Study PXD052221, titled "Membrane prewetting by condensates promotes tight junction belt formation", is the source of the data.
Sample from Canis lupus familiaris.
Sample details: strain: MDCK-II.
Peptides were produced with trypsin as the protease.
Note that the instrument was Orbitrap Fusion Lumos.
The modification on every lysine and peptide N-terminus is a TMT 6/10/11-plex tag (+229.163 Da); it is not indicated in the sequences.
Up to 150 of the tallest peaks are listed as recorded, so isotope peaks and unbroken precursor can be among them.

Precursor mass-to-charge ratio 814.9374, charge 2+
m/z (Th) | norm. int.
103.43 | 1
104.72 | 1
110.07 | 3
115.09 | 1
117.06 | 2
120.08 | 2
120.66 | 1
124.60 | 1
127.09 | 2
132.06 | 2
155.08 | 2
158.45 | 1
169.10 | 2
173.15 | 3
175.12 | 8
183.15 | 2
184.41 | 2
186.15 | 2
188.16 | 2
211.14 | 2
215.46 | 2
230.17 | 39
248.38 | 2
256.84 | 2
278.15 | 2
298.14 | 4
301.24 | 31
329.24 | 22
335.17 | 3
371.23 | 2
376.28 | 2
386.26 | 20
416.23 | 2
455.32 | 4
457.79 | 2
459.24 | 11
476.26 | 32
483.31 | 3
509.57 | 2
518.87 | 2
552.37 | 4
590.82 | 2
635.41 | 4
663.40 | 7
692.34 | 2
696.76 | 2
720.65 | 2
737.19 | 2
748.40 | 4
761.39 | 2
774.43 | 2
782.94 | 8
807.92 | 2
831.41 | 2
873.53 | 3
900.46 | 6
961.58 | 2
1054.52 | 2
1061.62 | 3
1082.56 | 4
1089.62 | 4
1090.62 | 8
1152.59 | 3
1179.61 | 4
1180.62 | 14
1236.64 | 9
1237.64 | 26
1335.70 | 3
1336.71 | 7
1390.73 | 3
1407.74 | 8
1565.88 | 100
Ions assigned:
mz,ion
120.08,immonium F
175.12,y1
230.17,cleaved tag
301.24,a1
329.24,b1
386.26,b2
455.32,a3
459.24,y4-17
476.26,y4
483.31,b3
663.40,b5-64
692.34,y6
782.94,p-64^2+
873.53,b7-64
1082.56,y10-64
1089.62,b9-64
1179.61,y11-64
1236.64,y12-64
Ranked matches:
1. VGPPM[Oxidation]PLSEPGFR: 99%
Precursor mass error: +0.5 ppm
Matched intensity: 44%
Order not fixed by the main ion series: P4-L7, S8-E9, P10-F12